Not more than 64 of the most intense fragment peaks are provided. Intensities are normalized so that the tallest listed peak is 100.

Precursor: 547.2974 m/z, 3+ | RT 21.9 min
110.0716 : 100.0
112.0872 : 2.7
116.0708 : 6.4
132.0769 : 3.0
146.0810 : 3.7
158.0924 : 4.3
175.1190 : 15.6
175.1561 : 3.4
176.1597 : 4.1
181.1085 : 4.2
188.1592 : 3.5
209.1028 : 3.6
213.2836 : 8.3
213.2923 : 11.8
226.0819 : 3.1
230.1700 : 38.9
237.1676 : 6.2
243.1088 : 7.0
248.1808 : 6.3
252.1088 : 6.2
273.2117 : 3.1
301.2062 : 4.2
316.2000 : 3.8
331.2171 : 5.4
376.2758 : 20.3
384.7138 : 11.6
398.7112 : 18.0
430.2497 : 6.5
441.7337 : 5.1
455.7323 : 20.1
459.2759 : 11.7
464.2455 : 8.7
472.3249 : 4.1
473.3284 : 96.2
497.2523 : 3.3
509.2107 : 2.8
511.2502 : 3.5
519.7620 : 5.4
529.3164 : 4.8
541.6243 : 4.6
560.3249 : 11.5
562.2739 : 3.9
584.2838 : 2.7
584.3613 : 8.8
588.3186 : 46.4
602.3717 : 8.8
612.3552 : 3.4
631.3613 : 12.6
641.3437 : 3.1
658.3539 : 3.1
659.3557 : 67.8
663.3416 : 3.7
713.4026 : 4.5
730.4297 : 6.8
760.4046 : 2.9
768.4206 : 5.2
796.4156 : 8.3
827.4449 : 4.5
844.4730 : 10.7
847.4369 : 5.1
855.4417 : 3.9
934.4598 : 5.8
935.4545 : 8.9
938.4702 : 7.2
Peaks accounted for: 376.2758 is y1, 473.3284 is y2, 237.1676 is y2(2+), 602.3717 is y3, 730.4297 is y4, 844.4730 is y5, 331.2171 is b1, 459.2759 is b2, 588.3186 is b3, 659.3557 is b4, 796.4156 is b5, 398.7112 is b5(2+), 455.7323 is b6(2+), 519.7620 is b7(2+), 584.2838 is b8(2+), 584.3613 is y3-H2O, 713.4026 is y4-NH3, 827.4449 is y5-NH3, 641.3437 is b4-H2O, 511.2502 is b7-NH3(2+), 560.3249 is a3, 631.3613 is a4, 768.4206 is a5, 541.6243 is precursor-NH3(3+), 181.1085 is AH-CO internal, 209.1028 is AH internal, 243.1088 is NQ internal, 252.1088 is HN internal, 509.2107 is HNQE internal, 110.0716 is H immonium, 230.1700 is cleaved tag
Possible identities:
1. [+229.1629]-TQEAHNQEPK[+229.1629]	very high
Chemical formula: C64[13C]8H116N18[15N]2O23
Precursor error: -1.7 ppm
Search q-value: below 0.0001
Protein match: Proline rich basic protein 1 (PROB1, F6PI64)
Position in protein: 347-356
Species: Equus caballus
Residues whose order the peaks leave open: none
Probably co-isolated: [+229.1629]-AEVSSGSAR (2+, m/z 546.80): 175.1190 is y1, 430.2497 is b2, 529.3164 is b3, 663.3416 is y7, 760.4046 is b6, 847.4369 is b7

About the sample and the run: Sample origin: Equus caballus. Recorded for this sample: strain: Warmblood; material: gluteus medius muscle; mixed groups: myofibrillar myopathy and control horses in one TMT10 set; extract: RIPA buffer protein extract, tryptic peptides. The peptides come from proteins digested with trypsin. Acquisition instrument: Q Exactive HF.